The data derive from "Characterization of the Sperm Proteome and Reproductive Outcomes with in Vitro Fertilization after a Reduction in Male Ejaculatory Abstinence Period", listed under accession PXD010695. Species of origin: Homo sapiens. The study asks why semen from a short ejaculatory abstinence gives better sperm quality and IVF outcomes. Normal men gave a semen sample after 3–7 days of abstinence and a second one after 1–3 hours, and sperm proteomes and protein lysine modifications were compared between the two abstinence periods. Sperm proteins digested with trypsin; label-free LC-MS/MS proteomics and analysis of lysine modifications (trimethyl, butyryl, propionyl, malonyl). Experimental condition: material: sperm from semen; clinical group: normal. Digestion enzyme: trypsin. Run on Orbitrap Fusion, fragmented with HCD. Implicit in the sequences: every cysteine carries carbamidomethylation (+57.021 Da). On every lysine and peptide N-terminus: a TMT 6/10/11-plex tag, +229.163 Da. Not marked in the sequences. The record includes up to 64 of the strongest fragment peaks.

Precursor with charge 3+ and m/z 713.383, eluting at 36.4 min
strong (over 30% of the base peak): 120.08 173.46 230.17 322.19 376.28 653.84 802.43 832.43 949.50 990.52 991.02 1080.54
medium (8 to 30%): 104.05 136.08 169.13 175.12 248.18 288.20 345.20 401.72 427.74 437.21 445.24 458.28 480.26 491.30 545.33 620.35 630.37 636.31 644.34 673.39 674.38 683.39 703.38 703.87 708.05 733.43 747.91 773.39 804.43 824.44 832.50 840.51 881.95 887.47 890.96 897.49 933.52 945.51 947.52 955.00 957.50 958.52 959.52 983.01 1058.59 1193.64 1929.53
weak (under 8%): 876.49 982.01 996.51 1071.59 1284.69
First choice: LAMQEFMILPVGAAN[Deamidated]FR
Confidence: 0.99
Chemical formula: C95[13C]4H157N22[15N]O25S2; Monoisotopic mass: 2137.1267 Da; Explained intensity: 39%; Bonds covered: 11 of 16; Protein match: Alpha-enolase (ENO1, P06733); Protein's organism: Homo sapiens; Observed mass: 2137.127 Da; Residues the ladder does not order: L1-M3, P10-V11, G12-A14
Identified fragments:
m/z 104.05: imm. M
m/z 120.08: imm. F
m/z 175.12: y1
m/z 230.17: tag ion
m/z 322.19: y2
m/z 437.21: y3
m/z 545.33: b3
m/z 636.31: y6
m/z 673.39: b4
m/z 802.43: b5
m/z 832.43: y8
m/z 945.51: y9
m/z 949.50: b6
m/z 1058.59: y10
m/z 1080.54: b7
m/z 1193.64: b8